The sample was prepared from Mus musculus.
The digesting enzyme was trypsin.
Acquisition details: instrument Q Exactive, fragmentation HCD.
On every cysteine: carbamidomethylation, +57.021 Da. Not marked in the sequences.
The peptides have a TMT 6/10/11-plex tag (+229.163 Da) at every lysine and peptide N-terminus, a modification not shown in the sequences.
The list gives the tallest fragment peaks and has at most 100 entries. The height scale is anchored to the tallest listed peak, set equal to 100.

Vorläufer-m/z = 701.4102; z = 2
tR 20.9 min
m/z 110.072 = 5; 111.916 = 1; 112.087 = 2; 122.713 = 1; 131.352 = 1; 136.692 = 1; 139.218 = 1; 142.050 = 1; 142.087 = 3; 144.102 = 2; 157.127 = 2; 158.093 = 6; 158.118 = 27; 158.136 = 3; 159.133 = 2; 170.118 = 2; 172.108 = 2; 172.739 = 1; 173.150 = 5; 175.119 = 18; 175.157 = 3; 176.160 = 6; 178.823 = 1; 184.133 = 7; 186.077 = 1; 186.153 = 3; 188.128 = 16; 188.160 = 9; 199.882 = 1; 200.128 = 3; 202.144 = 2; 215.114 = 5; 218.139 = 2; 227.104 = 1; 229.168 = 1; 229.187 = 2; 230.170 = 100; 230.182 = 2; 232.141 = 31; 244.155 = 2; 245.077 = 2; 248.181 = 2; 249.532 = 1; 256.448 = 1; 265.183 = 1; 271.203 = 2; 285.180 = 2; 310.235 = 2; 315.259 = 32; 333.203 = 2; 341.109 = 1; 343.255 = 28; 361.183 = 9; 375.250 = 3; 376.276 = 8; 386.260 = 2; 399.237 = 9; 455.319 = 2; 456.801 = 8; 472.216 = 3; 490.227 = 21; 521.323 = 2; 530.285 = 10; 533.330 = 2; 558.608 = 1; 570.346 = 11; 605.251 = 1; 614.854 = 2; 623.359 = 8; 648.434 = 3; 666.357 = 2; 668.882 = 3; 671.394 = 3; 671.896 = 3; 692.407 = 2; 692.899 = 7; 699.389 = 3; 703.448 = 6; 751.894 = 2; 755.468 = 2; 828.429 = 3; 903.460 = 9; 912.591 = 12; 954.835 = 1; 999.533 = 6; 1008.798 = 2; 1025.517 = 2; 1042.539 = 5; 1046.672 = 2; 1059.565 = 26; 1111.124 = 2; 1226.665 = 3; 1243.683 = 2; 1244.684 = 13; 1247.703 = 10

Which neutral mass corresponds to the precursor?
Taking the proton mass 1.00728 off the m/z and then multiplying by 2 gives 1400.806 Da.

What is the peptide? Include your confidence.
* IPKDEEGR (almost certain, 99%)

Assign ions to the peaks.
immonium R-NH3 = 112.087, y1-NH3 = 158.093, y1 = 175.119, y2-NH3 = 215.114, intact tag = 230.170, y2 = 232.141, a1 = 315.259, b1 = 343.255, y3 = 361.183, b4^2 = 456.801, y4-H2O = 472.216, y4 = 490.227, b5^2 = 521.323, y7^2 = 530.285, int. PKD = 570.346, y5 = 605.251, prec-H2O^2 = 692.407, prec-NH3^2 = 692.899, int. PKDE = 699.389, int. PKDEE = 828.429, b4 = 912.591, y7-NH3 = 1042.539, y7 = 1059.565

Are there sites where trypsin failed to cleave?
Yes; the enzyme missed 1, after K3.

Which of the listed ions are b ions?
b1, b4 and b5.

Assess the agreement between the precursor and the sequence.
The calculated m/z comes out at 701.4087, for an error of +2.1 ppm.

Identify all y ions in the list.
y1, y2, y3, y4, y5 and y7.